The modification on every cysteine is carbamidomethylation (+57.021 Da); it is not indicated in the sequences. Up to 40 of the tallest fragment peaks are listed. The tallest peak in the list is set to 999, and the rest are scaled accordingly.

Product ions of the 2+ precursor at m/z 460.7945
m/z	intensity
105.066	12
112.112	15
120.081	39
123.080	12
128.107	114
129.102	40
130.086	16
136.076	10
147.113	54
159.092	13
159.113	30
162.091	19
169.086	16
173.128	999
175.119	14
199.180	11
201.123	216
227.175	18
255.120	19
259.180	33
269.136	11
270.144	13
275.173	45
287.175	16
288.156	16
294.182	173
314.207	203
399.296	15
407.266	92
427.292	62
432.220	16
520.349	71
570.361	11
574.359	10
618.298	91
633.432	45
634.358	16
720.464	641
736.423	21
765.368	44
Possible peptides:
1. SISLLIFK	0.99
Formula: C45H77N9O11; Error: +0.2 ppm; Share of listed intensity explained: 82%; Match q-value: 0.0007; Measured neutral mass: 919.574 Da
Assignments: 120.081 [Imm-F], 129.102 [y1-H2O+], 130.086 [y1-NH3+], 147.113 [y1+], 173.128 [a2+], 199.180 [int. LL-CO], 201.123 [b2+], 227.175 [int. LL], 270.144 [b3-H2O+], 288.156 [b3+], 294.182 [y2+], 314.207 [int. ISL], 407.266 [y3+], 427.292 [int. ISLL], 520.349 [y4+], 633.432 [y5+], 720.464 [y6+]

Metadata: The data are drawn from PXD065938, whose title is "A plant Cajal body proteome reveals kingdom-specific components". Sample origin: Nicotiana benthamiana. Sample details: material: leaf nuclear fractions and isolated Cajal bodies; extract: fluorescence-activated sorted nuclei and particles, crosslink reversed; method: label-free, Orbitrap Exploris 480, top20 HCD; pooled peak list. For digestion, trypsin was used. Fragment m/z values are singly charged equivalents where a charge could be assigned, and as recorded otherwise.